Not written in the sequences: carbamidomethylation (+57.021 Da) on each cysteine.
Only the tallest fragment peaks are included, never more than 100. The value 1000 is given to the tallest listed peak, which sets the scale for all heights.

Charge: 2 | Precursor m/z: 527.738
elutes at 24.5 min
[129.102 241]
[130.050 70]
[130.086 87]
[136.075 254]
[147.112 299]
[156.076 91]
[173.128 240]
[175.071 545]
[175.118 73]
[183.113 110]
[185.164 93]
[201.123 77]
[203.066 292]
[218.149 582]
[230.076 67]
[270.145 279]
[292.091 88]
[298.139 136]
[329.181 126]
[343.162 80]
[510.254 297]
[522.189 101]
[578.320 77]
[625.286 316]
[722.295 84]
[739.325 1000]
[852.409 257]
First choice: DSLNDYEAK, confident
Modified residues: none; Elemental formula: C44H67N11O19; Bonds covered: 6 of 8; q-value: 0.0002; Order not shown by the fragments: D1-S2, Y6-E7
Fragment ions: 147.112 [y1+], 218.149 [y2+], 510.254 [y4+], 625.286 [y5+], 739.325 [y6+], 852.409 [y7+], 203.066 [b2+], 129.102 [y1-H2O+], 130.086 [y1-NH3+], 201.123 [y2-NH3+], 329.181 [y3-H2O+], 722.295 [y6-NH3+], 298.139 [b3-H2O+], 175.071 [a2+], 230.076 [internal ND], 343.162 [internal LND], 136.075 [immonium Y]

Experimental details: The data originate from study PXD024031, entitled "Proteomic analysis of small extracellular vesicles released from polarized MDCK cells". Derived from Canis lupus familiaris. Experimental condition: strain: MDCK; material: small extracellular vesicles (100,000 g pellet) from conditioned medium; medium: culture medium without fetal bovine serum. The enzyme used for digestion was trypsin. Source instrument: Q Exactive.